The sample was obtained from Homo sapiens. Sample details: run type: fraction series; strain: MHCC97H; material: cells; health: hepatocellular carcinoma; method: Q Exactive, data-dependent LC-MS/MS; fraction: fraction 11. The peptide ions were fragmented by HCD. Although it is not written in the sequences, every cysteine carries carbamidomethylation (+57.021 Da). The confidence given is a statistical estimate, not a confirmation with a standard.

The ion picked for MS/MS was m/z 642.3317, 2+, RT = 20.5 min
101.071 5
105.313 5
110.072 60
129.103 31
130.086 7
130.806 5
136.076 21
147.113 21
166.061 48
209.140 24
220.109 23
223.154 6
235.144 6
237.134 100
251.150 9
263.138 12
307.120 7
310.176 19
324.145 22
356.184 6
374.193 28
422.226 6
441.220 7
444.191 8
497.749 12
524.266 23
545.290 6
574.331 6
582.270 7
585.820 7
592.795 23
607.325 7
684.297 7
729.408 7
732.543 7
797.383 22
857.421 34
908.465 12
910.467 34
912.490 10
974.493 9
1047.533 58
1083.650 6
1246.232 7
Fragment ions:
y1: 147.113
y2: 310.176
y3: 441.220
y5: 684.297
y6: 797.383
y7: 910.467
y8: 1047.533
y8^2+: 524.266
y9^2+: 592.795
b2: 237.134
b3: 374.193
b7^2+: 422.226
b8: 974.493
y1-H2O: 129.103
y1-NH3: 130.086
b3-H2O: 356.184
a2: 209.140
int. HI-CO: 223.154
int. HI: 251.150
Imm-Q: 101.071
Imm-H: 110.072
Imm-Y: 136.076
Ranking:
* VHHILQDMYK (confidence 99%)
Formula: C58H90N16O15S; Theoretical neutral mass: 1282.6492 Da; Error: -0.3 ppm; Explained intensity: 67%; Taxon: Homo sapiens; Observed mass: 1282.649 Da; Order not shown by the fragments: Q6-D7